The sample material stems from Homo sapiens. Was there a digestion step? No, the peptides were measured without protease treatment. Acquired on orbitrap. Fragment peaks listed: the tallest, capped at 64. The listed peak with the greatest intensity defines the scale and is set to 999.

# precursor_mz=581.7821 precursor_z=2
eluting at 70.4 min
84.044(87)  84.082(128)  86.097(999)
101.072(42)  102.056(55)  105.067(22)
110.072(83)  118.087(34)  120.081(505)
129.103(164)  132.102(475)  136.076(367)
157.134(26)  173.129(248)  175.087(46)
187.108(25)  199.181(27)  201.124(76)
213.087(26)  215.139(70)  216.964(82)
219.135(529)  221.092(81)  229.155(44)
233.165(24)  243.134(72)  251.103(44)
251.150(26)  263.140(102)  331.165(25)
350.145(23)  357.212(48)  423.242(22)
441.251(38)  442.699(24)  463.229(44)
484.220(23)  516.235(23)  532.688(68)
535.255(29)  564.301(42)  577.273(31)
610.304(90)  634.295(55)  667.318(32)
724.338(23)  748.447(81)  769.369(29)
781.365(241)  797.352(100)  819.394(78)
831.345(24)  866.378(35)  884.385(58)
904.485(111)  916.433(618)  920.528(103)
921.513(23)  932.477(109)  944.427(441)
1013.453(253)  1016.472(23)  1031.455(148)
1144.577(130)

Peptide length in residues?
Length: 11 residues.

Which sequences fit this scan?
- FPDHLGGGYSI	very strong

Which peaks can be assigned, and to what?
132.102 → y1
219.135 → y2
610.304 → b5
667.318 → b6
724.338 → b7
781.365 → b8
944.427 → b9
1031.455 → b10
516.235 → b10 2+
201.124 → y2-H2O
535.255 → y6-H2O
1013.453 → b10-H2O
916.433 → a9
213.087 → internal-PD
221.092 → internal-GY
251.103 → internal-YS
251.150 → internal-HL
350.145 → internal-PDH
463.229 → internal-PDHL
577.273 → internal-PDHLGG
86.097 → immonium L/I
110.072 → immonium H
120.081 → immonium F
136.076 → immonium Y

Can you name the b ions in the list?
b5, b6, b7, b8, b9 and b10.